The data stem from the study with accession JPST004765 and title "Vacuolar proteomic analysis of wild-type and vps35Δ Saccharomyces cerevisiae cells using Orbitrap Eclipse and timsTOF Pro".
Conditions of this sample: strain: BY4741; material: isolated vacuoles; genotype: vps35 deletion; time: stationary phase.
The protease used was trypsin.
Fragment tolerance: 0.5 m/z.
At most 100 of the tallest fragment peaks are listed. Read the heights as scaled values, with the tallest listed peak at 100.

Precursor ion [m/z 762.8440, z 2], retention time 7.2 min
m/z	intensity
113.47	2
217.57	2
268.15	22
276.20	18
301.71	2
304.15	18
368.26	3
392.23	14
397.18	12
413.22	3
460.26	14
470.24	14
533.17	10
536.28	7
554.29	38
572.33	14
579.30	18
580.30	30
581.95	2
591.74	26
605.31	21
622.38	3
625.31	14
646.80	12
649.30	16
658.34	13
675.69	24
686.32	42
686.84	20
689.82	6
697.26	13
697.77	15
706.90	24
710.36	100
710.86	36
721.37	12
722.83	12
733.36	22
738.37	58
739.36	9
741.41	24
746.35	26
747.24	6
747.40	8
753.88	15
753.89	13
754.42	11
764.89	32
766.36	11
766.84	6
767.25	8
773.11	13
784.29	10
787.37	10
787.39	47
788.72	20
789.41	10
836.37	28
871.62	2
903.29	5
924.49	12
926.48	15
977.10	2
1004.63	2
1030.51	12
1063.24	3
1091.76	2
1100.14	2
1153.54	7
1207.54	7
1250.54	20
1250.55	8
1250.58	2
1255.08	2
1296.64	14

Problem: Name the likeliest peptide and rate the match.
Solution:
- SESRPTEPSYDEK - confident

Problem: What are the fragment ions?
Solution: y2 (276.20) | y4 (554.29) | y6 (738.37) | b3 (304.15) | b4 (460.26) | b6 (658.34) | b7 (787.39) | b11 2+ (625.31) | b12 2+ (689.82) | y4-H2O (536.28) | y6-NH3 (721.37) | y12-H2O 2+ (710.36) | precursor-H2O 2+ (753.88) | y6 M+1 (739.36)